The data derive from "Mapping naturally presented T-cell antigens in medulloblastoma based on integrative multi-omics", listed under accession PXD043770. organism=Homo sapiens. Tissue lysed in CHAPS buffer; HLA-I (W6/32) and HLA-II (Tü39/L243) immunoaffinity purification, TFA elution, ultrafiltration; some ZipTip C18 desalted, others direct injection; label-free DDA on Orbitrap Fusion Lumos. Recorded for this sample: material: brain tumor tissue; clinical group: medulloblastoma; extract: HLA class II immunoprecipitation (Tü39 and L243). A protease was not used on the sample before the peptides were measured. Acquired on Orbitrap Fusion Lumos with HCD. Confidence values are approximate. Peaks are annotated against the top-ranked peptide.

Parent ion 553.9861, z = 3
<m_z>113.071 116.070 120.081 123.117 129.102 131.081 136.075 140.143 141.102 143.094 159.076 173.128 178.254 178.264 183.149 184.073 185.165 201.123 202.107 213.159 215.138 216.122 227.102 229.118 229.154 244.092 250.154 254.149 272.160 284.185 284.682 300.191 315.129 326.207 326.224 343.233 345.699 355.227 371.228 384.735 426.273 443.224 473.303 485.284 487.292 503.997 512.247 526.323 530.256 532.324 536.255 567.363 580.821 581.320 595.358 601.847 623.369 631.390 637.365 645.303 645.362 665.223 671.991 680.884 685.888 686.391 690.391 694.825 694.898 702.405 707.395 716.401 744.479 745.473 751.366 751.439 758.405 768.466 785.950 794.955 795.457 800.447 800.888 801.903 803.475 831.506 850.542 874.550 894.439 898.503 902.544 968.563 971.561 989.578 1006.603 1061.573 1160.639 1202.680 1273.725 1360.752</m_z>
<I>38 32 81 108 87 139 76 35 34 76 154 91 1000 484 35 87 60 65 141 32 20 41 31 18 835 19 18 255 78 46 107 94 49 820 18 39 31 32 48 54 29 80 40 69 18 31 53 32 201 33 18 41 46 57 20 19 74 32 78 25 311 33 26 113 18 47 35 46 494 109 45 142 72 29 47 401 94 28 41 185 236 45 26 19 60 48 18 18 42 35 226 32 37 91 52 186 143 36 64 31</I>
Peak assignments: 229.15 -> y2 +PL, 300.19 -> y3 +A, 758.41 -> y8, 645.36 -> y12(2+), 694.90 -> y13(2+) +V, 751.44 -> y14(2+) +L, 794.96 -> y15(2+) +S, 159.08 -> b2 +AS, 272.16 -> b3 +L, 371.23 -> b4 +V, 690.39 -> b6 +YR, 345.70 -> b6(2+), 803.48 -> b7 +L, 902.54 -> b8 +V, 989.58 -> b9 +S, 623.37 -> b12(2+) +KAG, 1360.75 -> b13 +D, 680.88 -> b13(2+), 716.40 -> b14(2+) +A, 685.89 -> y13-18(2+), 785.95 -> y15-18(2+), 254.15 -> b3-18, 971.56 -> b9-18, 707.40 -> b14-18(2+), 131.08 -> a2, 343.23 -> a4, 874.55 -> a8, 173.13 -> int(SL-28), 185.17 -> int(LV-28), 201.12 -> int(SL), 213.16 -> int(LV), 244.09 -> int(AGD), 315.13 -> int(AGDA), 532.32 -> int(LVYR), 136.08 -> immonium Y, 795.46 -> y15(2+) iso1
Top candidate: ASLVYRLVSKAGDAPL
Est. probability: 0.99
Chemical formula: C75H126N20O22
Mass error: +0.6 ppm
Share of listed intensity explained: 46%